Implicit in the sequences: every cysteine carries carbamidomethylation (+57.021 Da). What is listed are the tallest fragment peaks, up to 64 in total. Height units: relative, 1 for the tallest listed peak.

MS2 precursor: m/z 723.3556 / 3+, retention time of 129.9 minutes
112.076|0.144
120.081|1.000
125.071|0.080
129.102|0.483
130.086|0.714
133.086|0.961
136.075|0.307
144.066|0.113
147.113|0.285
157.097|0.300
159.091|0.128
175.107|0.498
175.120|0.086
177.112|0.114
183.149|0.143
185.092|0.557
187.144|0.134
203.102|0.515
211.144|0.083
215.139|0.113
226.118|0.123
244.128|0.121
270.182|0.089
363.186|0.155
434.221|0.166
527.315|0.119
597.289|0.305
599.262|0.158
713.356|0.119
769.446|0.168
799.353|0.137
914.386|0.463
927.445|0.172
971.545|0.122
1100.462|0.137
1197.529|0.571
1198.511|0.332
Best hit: TTLGIDKLEPWDMAYASEK [0.99]
Mods: none; Elemental formula: C97H150N22O32S; Theoretical neutral mass: 2167.0507 Da; Error: -2.7 ppm; Intensity explained: 59%; Bond coverage: 9 of 18; Order not fixed by the main ion series: L3-E9, M13-A14, S17-E18
Identified fragments:
- 129.10: y1-H2O
- 130.09: y1-NH3
- 136.08: immonium Y
- 147.11: y1
- 159.09: immonium W
- 175.11: a2
- 185.09: b2-H2O
- 187.14: int. TL-CO
- 203.10: b2
- 215.14: int. TL
- 244.13: int. DK
- 363.19: y3
- 434.22: y4
- 597.29: y5
- 599.26: y10++
- 799.35: y7
- 914.39: y8
- 971.55: b9
- 1100.46: y9
- 1197.53: y10

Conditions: The peptides come from proteins digested with trypsin. MS2 spectra: HCD, acquired on Q Exactive HF.